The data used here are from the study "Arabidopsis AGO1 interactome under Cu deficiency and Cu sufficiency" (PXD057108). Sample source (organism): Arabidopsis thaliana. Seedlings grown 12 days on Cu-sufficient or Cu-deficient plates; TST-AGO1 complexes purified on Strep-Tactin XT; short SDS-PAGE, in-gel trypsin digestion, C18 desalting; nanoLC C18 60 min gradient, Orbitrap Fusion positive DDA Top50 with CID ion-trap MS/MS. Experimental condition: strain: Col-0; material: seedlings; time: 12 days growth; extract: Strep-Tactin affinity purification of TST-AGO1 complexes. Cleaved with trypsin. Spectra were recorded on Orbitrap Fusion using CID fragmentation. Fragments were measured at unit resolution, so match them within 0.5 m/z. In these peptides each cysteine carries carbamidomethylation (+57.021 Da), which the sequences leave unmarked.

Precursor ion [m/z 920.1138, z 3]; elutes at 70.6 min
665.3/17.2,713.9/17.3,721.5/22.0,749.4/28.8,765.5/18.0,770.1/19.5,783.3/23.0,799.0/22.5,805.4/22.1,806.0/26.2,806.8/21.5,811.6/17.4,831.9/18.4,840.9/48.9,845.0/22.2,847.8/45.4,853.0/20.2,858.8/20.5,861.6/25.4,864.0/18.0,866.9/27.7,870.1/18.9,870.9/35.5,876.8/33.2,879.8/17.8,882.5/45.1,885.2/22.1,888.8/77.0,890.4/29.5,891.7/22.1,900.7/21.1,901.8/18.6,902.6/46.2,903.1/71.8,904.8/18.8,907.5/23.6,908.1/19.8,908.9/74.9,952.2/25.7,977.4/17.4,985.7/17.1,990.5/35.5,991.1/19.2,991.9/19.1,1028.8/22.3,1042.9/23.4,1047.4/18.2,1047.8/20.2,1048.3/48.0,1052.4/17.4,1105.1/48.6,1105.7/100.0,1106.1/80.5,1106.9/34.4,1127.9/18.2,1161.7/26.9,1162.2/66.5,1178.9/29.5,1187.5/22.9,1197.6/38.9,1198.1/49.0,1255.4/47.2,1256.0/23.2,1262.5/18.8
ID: YSDALDDLNAAIEADPALSEAYFKR - high
Modified residues: none
Chemical formula: C122H184N30O43
Error: +2.3 ppm
Intensity explained: 16%
Bonds covered: 8 of 24
Order not fixed by the main ion series: Y1-D3, D7-N9, E13-R25
Peak assignments: 840.9: y15²⁺ | 1105.1: y20²⁺ | 1197.6: y22²⁺ | 990.5: y18²⁺ or b9-NH3 | 876.8: y16²⁺ | 1161.7: y21²⁺ | 805.4: y14²⁺ | 1047.8: y19²⁺ | 1262.5: b12 | 665.3: b6